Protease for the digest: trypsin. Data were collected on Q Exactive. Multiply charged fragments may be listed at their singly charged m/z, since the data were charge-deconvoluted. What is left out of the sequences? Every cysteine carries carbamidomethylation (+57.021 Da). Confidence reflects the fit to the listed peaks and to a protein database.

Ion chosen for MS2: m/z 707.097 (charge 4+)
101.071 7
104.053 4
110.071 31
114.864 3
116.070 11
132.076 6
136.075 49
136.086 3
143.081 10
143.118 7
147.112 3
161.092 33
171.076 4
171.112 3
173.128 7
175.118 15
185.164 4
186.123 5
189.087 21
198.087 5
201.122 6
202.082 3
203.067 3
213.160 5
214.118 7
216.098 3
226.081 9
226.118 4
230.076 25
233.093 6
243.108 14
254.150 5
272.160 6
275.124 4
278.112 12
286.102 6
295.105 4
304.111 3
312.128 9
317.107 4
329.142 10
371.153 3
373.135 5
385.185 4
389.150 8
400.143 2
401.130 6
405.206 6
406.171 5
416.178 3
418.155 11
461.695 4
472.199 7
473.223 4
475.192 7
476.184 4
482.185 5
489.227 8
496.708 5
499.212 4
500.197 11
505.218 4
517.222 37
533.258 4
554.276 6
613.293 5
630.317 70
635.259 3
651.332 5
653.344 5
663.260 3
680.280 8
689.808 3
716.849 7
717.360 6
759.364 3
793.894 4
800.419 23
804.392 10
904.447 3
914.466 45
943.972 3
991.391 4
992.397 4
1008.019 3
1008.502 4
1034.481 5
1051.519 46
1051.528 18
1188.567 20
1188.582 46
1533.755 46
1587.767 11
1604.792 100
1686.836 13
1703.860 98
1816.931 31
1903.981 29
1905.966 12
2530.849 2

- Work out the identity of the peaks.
  y14 1604.792; y15 1703.860; y5 630.317; imm. Y 136.075; y10 1188.582; y13 1533.755; y8 914.466; b5 517.222; a2 161.092; imm. H 110.071; y16 1816.931; y17 1903.981; int. DN 230.076; y7 800.419; b2 189.087; y9 1051.528; y1 175.118; int. NQ 243.108; y15-NH3 1686.836; int. YN 278.112; b5-NH3 500.197; b4 418.155; y14-NH3 1587.767; int. DNV 329.142; a5 489.227; b6 680.280; int. NV 214.118; imm. Q 101.071; y12²⁺ 716.849; int. SL-CO 173.128; int. VA-CO 143.118; int. TM 233.093; int. VAT 272.160; b3-H2O 286.102; int. SL 201.122; b4-NH3 401.130; y3 405.206; y9-NH3 1034.481; int. NV-CO 186.123; y5-NH3 613.293; int. YNQ 406.171; int. LV 213.160; y11²⁺ 651.332; int. QS-H2O 198.087; int. VAT-H2O 254.150; int. LV-CO 185.164; b9-NH3 992.397; b2-H2O 171.076; y14-H2O²⁺ 793.894; int. HH 275.124; b9-H2O 991.391; y4 533.258; imm. M 104.053; int. PQ 226.118; b5-H2O 499.212; int. SDN 317.107; int. SDNV 416.178; b6-NH3 663.260; int. QS 216.098; int. VA 171.112; int. SD 203.067; y18-NH3²⁺ 1008.019; int. DN-CO 202.082; b3 304.111; y17-NH3²⁺ 943.972; b4-H2O 400.143

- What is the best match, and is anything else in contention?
  1. TSDNVYNQSLVATMIHHNGLPQTER (99%)